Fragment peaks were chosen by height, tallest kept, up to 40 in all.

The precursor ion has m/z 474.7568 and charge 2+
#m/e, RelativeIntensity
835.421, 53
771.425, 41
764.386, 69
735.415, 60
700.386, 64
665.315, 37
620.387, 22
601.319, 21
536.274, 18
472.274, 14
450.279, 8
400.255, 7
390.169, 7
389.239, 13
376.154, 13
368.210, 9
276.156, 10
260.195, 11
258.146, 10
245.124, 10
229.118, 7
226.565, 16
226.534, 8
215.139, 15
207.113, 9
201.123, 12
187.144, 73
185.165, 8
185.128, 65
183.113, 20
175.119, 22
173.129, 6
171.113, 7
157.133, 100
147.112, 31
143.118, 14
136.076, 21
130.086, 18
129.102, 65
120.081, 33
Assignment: LAVEM(+15.99)LEK, almost certain, 99%
Mods: oxidation on M5
Mass error: -0.8 ppm
Matched intensity: 66%
From protein: Oligopeptide/dipeptide ABC transporter, ATP-binding protein (Ferpe_1835, H9UEE3)
Peak labels:
a2	157.133
y6	764.386
b2	185.128
y1-H2O	129.102
y6-CH4SO	700.386
y7	835.421
y7-CH4SO	771.425
y5	665.315
y1	147.112
y5-CH4SO	601.319
y1-NH3	130.086
y4	536.274
AV-CO internal	143.118
y4-CH4SO	472.274
y3	389.239
VEM(+15.99) internal	376.154
VE-CO internal	201.123
y2	276.156
y2-H2O	258.146
EM(+15.99)L internal	390.169
VE internal	229.118
AV internal	171.113

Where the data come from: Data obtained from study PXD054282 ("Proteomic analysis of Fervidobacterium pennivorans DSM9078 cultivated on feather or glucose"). The sample originates from Fervidobacterium pennivorans DSM 9078. The sample: strain: DSM 9078; genome: CP003260. Peptides were produced with trypsin as the protease. Spectra from Orbitrap Exploris 480.